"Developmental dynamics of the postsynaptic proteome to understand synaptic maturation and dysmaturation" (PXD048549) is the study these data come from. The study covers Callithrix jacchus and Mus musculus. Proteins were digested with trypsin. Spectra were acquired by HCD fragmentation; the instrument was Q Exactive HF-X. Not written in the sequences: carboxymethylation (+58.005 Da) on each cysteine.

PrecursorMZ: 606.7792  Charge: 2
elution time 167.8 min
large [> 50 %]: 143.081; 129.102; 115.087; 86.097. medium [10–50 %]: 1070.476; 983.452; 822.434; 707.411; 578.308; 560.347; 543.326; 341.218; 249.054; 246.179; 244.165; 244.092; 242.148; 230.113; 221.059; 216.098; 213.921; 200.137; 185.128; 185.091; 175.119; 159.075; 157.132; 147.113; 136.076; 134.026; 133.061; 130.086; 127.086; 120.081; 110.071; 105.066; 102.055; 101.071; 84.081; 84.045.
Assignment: AASCDFTNVVK (99%)
Theoretical neutral mass: 1211.5492 Da
Error: -4.4 ppm
Intensity explained: 45%
Bond coverage: 7 of 10
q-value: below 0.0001
Protein's organism: Callithrix jacchus
Precursor neutral mass: 1211.544 Da
Residues whose order the peaks leave open: T7-V9
Fragment ions:
- 115.087: a(2)
- 143.081: b(2)
- 129.102: y(1)-H2O
- 147.113: y(1)
- 84.081: immonium K-NH3
- 822.434: y(7)
- 120.081: immonium F
- 707.411: y(6)
- 1070.476: y(9)
- 130.086: y(1)-NH3
- 560.347: y(5)
- 246.179: y(2)
- 983.452: y(8)
- 230.113: b(3)